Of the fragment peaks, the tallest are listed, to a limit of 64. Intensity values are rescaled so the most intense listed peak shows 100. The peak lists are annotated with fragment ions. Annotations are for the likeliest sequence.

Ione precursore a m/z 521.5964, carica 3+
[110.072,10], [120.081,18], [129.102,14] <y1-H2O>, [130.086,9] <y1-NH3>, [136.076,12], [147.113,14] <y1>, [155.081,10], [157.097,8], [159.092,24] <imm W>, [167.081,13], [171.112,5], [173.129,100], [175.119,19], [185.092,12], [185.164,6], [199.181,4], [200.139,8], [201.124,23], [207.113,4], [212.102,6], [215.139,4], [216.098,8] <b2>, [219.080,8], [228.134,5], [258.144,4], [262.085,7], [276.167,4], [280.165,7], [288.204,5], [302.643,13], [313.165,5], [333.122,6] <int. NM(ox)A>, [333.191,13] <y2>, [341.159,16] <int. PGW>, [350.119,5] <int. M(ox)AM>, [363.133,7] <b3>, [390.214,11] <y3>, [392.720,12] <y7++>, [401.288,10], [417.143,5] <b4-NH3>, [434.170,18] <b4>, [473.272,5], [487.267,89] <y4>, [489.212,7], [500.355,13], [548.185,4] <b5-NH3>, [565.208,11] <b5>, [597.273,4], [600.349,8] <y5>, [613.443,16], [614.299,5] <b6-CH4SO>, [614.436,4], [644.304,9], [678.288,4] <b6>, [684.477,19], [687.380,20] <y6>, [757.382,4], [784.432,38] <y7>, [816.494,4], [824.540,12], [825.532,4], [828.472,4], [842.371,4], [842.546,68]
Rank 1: TNM(ox)AMLTPSLPGWK
Probability: 0.98
Chemical formula: C69H111N17O20S2
Calculated mass: 1561.7633 Da
Explained intensity: 40%
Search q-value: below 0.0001

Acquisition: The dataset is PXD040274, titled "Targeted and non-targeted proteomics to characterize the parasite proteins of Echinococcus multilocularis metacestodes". Taxonomy: Echinococcus multilocularis. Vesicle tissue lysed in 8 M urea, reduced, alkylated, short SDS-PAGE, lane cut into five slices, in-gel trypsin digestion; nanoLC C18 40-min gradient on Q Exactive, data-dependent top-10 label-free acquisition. Recorded for this sample: material: metacestode vesicle tissue; method: nanoLC C18, Q Exactive, data-dependent label-free. Proteins were digested with trypsin. Precursors were fragmented using HCD.